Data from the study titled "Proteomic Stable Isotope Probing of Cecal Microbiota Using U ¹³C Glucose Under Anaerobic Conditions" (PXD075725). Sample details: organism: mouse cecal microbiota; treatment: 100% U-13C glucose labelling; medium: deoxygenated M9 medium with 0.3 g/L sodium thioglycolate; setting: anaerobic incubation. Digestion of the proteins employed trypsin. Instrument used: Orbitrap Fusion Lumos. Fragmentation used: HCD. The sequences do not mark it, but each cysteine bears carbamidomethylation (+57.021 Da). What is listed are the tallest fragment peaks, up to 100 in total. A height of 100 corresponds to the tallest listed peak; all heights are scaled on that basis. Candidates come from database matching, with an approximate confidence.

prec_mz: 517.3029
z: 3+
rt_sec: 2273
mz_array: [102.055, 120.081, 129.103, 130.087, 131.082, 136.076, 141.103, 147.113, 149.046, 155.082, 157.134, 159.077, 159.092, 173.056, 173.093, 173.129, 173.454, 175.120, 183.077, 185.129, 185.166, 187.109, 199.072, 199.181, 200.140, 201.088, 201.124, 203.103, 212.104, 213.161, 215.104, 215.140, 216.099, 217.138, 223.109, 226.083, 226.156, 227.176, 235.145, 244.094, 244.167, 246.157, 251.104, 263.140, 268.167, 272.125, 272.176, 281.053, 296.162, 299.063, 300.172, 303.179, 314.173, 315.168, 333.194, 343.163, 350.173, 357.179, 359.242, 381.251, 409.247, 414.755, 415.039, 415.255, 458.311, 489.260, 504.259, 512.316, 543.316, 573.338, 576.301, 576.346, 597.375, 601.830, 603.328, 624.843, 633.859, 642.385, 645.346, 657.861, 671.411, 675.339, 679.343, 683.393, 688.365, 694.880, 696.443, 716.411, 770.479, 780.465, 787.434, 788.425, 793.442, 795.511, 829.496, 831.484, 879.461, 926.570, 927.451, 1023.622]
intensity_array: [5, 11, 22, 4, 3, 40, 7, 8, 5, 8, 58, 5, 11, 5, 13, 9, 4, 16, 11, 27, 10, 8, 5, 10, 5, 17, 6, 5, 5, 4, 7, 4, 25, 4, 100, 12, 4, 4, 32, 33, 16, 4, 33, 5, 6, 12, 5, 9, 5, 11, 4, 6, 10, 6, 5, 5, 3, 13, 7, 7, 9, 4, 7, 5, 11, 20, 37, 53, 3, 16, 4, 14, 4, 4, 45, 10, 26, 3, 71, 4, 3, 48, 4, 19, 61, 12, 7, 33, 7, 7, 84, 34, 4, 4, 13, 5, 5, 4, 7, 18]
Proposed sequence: ALVDGAPGVVKEGLPK
Match probability: 0.99
PTMs: none | Molecular formula: C70H120N18O21 | Mass error: -0.4 ppm | Matched intensity: 20% | Backbone bonds with an ion: 10 of 15 | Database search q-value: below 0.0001
Assigned peaks: 147.113 [y1], 244.167 [y2], 543.316 [y5], 671.411 [y6], 770.479 [y7], 926.570 [y9], 1023.622 [y10], 512.316 [y10^2+], 576.346 [y12^2+], 633.859 [y13^2+], 683.393 [y14^2+], 185.129 [b2], 129.103 [y1-18], 130.087 [y1-17], 226.156 [y2-18], 157.134 [a2], 102.055 [immonium E]